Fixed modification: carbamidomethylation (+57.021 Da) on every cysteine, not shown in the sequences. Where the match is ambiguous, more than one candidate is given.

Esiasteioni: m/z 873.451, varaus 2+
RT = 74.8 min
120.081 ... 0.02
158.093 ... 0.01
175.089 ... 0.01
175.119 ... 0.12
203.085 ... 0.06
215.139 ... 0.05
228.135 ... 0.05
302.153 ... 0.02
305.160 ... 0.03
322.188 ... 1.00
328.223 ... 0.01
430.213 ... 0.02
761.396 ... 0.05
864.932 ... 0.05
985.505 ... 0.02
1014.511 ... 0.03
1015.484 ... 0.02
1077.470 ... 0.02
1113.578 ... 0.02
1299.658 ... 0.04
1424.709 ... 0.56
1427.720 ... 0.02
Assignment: MAVQWVNRPNLDFR
Estimated confidence: 0.90
Close rivals: none found
Mods: none
Theoretical neutral mass: 1744.8831 Da
Share of listed intensity explained: 96%
Source protein: Multifunctional fusion protein (cysC, A1BAB6)
Taxon: Paracoccus denitrificans
Measured neutral mass: 1744.887 Da
Order taken from the database: M1-A2, W5-R8, P9-D12
Interpreted peaks:
120.081 ... 0.02 imm F
158.093 ... 0.01 y1-17
175.089 ... 0.01 a2
175.119 ... 0.12 y1
203.085 ... 0.06 b2
215.139 ... 0.05 ?
228.135 ... 0.05 internal VQ
302.153 ... 0.02 b3
305.160 ... 0.03 y2-17
322.188 ... 1.00 y2
328.223 ... 0.01 ?
430.213 ... 0.02 b4
761.396 ... 0.05 y6
864.932 ... 0.05 precursor-17^2
985.505 ... 0.02 b8
1014.511 ... 0.03 y8-17
1015.484 ... 0.02 ?
1077.470 ... 0.02 ?
1113.578 ... 0.02 y9-17
1299.658 ... 0.04 y10-17
1424.709 ... 0.56 b12
1427.720 ... 0.02 y11-17

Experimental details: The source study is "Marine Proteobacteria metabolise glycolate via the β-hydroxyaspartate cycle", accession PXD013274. Origin (species): Paracoccus denitrificans PD1222. Sample conditions: strain: PD1222; material: cells; time: mid-exponential phase; extract: SDS lysate, tryptic peptides (SP3). Digestion of the proteins employed trypsin. Analysis was carried out on Q Exactive.